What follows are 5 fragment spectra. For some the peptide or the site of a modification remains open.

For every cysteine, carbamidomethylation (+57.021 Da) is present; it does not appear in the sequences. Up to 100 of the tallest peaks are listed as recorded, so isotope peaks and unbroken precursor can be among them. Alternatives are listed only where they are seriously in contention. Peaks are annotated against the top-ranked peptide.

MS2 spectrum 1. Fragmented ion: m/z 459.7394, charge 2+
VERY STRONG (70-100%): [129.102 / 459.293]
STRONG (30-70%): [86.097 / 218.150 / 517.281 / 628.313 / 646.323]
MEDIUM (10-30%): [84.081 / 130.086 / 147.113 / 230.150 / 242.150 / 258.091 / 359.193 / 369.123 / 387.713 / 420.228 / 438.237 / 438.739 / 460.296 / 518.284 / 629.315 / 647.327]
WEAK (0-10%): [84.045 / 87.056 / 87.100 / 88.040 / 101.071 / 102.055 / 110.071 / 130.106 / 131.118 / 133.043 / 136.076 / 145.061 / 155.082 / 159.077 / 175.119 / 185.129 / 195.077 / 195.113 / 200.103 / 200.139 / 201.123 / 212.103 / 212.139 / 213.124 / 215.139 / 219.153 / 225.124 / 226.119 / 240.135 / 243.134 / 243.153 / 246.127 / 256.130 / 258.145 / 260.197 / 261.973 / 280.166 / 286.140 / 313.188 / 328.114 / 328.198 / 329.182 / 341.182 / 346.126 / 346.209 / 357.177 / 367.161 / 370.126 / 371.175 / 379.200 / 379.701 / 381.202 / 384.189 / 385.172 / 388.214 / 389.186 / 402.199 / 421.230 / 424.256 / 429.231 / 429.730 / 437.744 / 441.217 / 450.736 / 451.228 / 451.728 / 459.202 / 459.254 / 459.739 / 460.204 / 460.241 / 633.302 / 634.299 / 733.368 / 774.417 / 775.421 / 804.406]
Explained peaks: y1 147.113, y2 260.197, y3 420.228, y4 517.281, y5 646.323, y6 774.417, y6^2+ 387.713, y1-H2O 129.102, y1-NH3 130.086, y5-H2O 628.313, y6-NH3^2+ 379.200, int PCL 371.175, imm. E-H2O 84.045, imm. K-NH3 84.081, imm. L/I 86.097, imm. E 102.055, imm. C(cam) 133.043, imm. L/I 13C 87.100, y1-H2O 13C 130.106, y6-NH3^2+ 13C 379.701, y6^2+ 13C 388.214, y3 13C 421.230, y4 13C 518.284, y5-H2O 13C 629.315, y5 13C 647.327, y6 13C 775.421
Ranking: {"(ac)-TKEPCLK via the M+1 peak": "90%"}

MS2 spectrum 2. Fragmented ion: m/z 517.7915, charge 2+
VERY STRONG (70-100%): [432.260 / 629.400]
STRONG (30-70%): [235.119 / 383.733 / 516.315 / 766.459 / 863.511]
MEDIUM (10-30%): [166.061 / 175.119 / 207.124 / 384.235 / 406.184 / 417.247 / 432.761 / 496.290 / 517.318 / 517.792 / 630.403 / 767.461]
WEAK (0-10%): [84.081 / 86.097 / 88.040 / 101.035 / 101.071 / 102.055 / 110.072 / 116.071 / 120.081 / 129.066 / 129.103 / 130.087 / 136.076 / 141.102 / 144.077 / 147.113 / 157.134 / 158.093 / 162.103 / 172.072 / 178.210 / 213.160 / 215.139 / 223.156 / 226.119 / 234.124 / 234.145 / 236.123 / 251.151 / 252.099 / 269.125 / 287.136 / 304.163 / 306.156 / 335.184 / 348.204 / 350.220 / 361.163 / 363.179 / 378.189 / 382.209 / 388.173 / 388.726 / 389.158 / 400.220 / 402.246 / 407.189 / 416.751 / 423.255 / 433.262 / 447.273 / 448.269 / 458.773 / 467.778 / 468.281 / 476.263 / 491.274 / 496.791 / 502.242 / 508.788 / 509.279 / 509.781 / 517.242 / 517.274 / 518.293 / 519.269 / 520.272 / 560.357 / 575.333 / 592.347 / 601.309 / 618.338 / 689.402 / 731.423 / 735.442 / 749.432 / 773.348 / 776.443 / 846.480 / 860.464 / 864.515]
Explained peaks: y1 175.119, y2 304.163, y3 417.247, y5 629.400, y6 766.459, y6^2+ 383.733, y7 863.511, y7^2+ 432.260, y8^2+ 467.778, y1-NH3 158.093, y2-NH3 287.136, y3-NH3 400.220, y6-NH3 749.432, y7-NH3 846.480, y7-H2O^2+ 423.255, y8-H2O^2+ 458.773, int PH-CO 207.124, int IV 213.160, int HI-CO 223.156, int PH 235.119, int HI 251.151, int APH 306.156, int PHI 348.204, int HIV 350.220, int PHIV 447.273, int PHIVL 560.357, int PHIVLE 689.402, imm. L/I 86.097, imm. E 102.055, imm. H 110.072, int PH 13C 236.123, y6^2+ 13C 384.235, y7^2+ 13C 432.761, y7^2+ 13C2 433.262, y8^2+ 13C 468.281, y5 13C 630.403, y6 13C 767.461, y7 13C 864.515
Ranking: {"(ac)-GAPHIVLER via the M+1 peak": "90%"}

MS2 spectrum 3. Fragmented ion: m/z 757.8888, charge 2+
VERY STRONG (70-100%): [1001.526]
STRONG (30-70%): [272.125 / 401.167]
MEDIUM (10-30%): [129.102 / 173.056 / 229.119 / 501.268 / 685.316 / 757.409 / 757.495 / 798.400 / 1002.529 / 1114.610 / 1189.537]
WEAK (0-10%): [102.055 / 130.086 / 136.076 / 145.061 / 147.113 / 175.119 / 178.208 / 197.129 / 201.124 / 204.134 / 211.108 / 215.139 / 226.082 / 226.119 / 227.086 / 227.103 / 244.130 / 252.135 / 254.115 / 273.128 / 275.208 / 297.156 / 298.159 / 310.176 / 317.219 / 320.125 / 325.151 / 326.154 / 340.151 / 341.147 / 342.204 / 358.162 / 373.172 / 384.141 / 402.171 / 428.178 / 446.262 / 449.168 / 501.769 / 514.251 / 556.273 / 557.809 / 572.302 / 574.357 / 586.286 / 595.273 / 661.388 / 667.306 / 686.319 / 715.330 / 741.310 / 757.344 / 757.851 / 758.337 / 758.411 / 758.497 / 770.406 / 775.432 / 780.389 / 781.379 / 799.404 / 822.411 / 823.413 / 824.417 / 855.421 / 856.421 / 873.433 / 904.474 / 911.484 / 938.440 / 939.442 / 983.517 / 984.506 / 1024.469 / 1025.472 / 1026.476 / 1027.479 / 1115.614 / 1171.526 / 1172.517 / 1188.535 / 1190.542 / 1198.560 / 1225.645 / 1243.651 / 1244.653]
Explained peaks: y1 147.113, y2 204.134, y3 317.219, y4 446.262, y5 574.357, y6 661.388, y7 775.432, y8 904.474, y9 1001.526, y9^2+ 501.268, y10 1114.610, y10^2+ 557.809, y11 1243.651, y1-H2O 129.102, y1-NH3 130.086, y9-H2O 983.517, y9-NH3 984.506, y11-H2O 1225.645, int PEN 341.147, int VEI 342.204, int PENS 428.178, int PENSK 556.273, int PENSKE 685.316, imm. E 102.055, y9^2+ 13C 501.769, int PENSKE 13C 686.319, y9 13C 1002.529, y10 13C 1115.614, y11 13C 1244.653
Ranking: {"(ac)-EVEIPENSKEIGK via the M+1 peak": "99%"}

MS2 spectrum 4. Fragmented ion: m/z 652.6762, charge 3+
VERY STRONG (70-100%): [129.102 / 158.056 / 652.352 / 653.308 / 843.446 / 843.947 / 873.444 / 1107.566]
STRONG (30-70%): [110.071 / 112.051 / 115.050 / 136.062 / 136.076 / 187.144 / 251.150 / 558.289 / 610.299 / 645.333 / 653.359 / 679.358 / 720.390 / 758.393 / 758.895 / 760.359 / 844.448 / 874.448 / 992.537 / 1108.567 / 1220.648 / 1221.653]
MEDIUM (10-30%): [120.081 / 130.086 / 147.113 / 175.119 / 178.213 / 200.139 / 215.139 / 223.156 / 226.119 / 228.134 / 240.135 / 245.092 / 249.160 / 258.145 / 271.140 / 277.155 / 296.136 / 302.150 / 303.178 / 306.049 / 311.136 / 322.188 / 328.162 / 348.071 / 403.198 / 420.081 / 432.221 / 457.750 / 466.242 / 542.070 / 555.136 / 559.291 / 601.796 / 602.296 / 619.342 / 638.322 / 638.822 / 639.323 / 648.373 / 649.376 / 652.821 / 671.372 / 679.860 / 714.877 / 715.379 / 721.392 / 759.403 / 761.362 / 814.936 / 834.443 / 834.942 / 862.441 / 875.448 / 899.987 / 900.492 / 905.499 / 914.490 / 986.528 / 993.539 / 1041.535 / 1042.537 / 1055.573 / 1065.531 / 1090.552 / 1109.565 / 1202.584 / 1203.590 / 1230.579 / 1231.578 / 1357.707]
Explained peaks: y1 175.119, y5 619.342, y6 720.390, y8 905.499, y9 992.537, y10 1107.566, y11 1220.648, y12 1357.707, y12^2+ 679.358, y13^2+ 714.877, y14^2+ 758.393, y15^2+ 814.936, y16^2+ 843.446, y17^2+ 899.987, y16-H2O^2+ 834.443, b12-NH3^2+ 610.299, int GIS-H2O 240.135, int GIS 258.145, int SAH 296.136, int AHI 322.188, imm. H 110.071, y12^2+ 13C 679.860, y13^2+ 13C 715.379, y6 13C 721.392, y14^2+ 13C 758.895, y14^2+ 13C2 759.403, y16-H2O^2+ 13C 834.942, y16^2+ 13C 843.947, y16^2+ 13C2 844.448, y17^2+ 13C 900.492, y9 13C 993.539, y10 13C 1108.567, y10 13C2 1109.565, y11 13C 1221.653
Ranking: {"(ac)-N(deam)IGISAHIDSGKTTLTER": "70%", "(ac)-NIGISAHIDSGKTTLTER via the M+1 peak": "25%"}
The extra dalton could be deamidation or an isotope peak.

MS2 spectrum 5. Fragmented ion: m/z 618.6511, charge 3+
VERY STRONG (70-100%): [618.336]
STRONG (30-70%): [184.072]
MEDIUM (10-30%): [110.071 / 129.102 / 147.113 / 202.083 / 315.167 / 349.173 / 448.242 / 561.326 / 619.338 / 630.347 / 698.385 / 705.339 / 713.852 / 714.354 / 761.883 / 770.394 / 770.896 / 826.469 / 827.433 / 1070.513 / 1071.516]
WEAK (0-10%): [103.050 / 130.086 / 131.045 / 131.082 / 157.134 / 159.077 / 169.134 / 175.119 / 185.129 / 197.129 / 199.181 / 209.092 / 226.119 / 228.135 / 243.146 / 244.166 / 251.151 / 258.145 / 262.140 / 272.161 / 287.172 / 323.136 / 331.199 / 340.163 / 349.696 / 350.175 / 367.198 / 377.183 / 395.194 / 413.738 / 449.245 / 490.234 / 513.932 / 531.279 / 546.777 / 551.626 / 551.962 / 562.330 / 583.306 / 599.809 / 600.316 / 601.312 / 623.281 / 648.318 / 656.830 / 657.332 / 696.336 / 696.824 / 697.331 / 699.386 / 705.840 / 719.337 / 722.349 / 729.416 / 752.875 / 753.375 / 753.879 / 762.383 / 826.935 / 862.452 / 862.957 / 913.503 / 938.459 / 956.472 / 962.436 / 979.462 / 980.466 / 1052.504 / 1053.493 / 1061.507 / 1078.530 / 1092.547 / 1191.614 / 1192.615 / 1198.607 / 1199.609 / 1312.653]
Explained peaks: y1 147.113, y2 262.140, y3 349.173, y4 448.242, y5 561.326, y6 698.385, y6^2+ 349.696, y7 827.433, y8 956.472, y9 1070.513, y10 1198.607, y10^2+ 599.809, y11 1312.653, y11^2+ 656.830, y12^2+ 713.852, y13^2+ 770.394, y13^3+ 513.932, y14^2+ 826.935, y14^3+ 551.626, y15^2+ 862.452, y1-H2O 129.102, y1-NH3 130.086, y5-H2O^2+ 272.161, y8-H2O 938.459, y9-H2O 1052.504, y9-NH3 1053.493, y11-NH3^2+ 648.318, y12-NH3^2+ 705.339, y13-NH3^2+ 761.883, int AI-CO 157.134, int AI 185.129, int LN 228.135, int NK 243.146, int HL 251.151, imm. H 110.071, y3 13C 350.175, y4 13C 449.245, y14^3+ 13C 551.962, y5 13C 562.330, y10^2+ 13C 600.316, y11^2+ 13C 657.332, y6 13C 699.386, y12-NH3^2+ 13C 705.840, y12^2+ 13C 714.354, y13-NH3^2+ 13C 762.383, y13^2+ 13C 770.896, y15^2+ 13C 862.957, y9 13C 1071.516, y10 13C 1199.609
Ranking: {"(ac)-SAILNNKNEEHLVSDK via the M+1 peak": "99%"}

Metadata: The origin of the sample is Borreliella burgdorferi.